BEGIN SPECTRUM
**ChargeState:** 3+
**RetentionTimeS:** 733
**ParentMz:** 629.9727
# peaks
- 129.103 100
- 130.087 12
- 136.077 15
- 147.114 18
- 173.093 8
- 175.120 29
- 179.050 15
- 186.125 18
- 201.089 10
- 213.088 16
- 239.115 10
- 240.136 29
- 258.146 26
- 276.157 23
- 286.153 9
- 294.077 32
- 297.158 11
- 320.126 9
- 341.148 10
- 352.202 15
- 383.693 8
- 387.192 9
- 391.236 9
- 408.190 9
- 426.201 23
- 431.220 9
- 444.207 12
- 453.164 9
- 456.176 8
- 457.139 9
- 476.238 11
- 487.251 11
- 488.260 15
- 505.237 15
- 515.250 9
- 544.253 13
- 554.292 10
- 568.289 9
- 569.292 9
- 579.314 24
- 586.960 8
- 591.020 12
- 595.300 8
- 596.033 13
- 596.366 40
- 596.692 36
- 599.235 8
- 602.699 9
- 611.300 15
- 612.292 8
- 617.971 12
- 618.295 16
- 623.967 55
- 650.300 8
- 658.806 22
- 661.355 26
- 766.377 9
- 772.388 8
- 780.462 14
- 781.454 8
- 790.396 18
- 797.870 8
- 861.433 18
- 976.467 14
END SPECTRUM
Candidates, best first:
- EGKEKPDQDAEGKAEEK - high
PTMs: none | Formula: C77H126N22O33 | Calculated mass: 1886.8858 Da | Bonds covered: 10 of 16 | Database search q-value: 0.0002 | From protein: Brain acid soluble protein 1 (BASP1, P80723) | Position in protein: 53-69 | Protein's organism: Homo sapiens | Precursor neutral mass: 1886.896 Da | Residues whose order the peaks leave open: G2-E4, P6-Q8, G12-K13, A14-E15
Peak labels: y1-H2O+ 129.103, y1-NH3+ 130.087, y1+ 147.114, y2-H2O+ 258.146, y2+ 276.157, b3-H2O+ 297.158, internal-PDQ 341.148, b7-H2O++ 383.693, y3-H2O+ 387.192, b4-H2O+ 426.201, y8++ 431.220, b4+ 444.207, internal-PDQD 456.176, y4+ 476.238, b9-H2O++ 505.237, y10-NH3++ 544.253, b5-H2O+ 554.292, y16+++ 586.960, precursor-H2O+++ 623.967, y12-NH3++ 650.300, y12++ 658.806, y6+ 661.355, b7-H2O+ 766.377, y7-H2O+ 772.388, y7+ 790.396, b15-H2O++ 797.870, y8+ 861.433, y9+ 976.467

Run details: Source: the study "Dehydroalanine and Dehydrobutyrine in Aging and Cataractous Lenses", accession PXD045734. Organism(s): Homo sapiens. The study quantifies dehydroalanine and dehydrobutyrine modifications on human lens proteins as a function of donor age and age-related nuclear cataract. Lenses from donors of different age groups, with or without cataract, were dissected into regions and fractionated by solubility before label-free proteomics. Protease used: trypsin. Spectra were recorded on Q Exactive using HCD fragmentation.